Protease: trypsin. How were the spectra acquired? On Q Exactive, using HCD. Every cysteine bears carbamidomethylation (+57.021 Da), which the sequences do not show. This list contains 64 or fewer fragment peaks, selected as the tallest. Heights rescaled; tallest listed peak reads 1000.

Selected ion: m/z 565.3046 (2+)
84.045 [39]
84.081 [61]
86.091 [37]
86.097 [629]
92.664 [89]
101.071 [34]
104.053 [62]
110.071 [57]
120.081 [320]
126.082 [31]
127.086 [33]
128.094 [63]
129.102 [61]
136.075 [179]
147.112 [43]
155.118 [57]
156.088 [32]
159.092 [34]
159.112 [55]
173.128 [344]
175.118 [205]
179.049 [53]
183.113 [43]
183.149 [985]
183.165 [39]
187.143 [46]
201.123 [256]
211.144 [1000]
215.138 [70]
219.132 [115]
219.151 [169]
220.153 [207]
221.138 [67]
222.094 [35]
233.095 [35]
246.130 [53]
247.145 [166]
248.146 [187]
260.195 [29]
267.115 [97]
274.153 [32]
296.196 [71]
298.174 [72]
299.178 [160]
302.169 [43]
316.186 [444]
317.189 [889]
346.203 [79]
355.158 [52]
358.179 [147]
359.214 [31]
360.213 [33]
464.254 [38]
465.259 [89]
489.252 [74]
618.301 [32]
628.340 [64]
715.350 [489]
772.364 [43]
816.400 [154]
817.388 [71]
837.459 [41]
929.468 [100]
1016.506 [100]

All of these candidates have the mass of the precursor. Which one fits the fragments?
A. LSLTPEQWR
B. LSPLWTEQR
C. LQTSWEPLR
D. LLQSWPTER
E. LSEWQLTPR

Option A, LSLTPEQWR. Per candidate, the matched b and y ions number 9 for A, 5 for B, 2 for C, 3 for D and 4 for E.

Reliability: very high, 99%
Fragment assignments: 175.118 is y1+, 489.252 is y3+, 618.301 is y4+, 715.350 is y5+, 358.179 is y5++, 816.400 is y6+, 929.468 is y7+, 1016.506 is y8+, 201.123 is b2+, 183.113 is b2-H2O+, 296.196 is b3-H2O+, 173.128 is a2+, 302.169 is internal SLT, 355.158 is internal PEQ, 84.045 is immonium E-H2O, 86.097 is immonium L/I, 101.071 is immonium Q, 159.092 is immonium W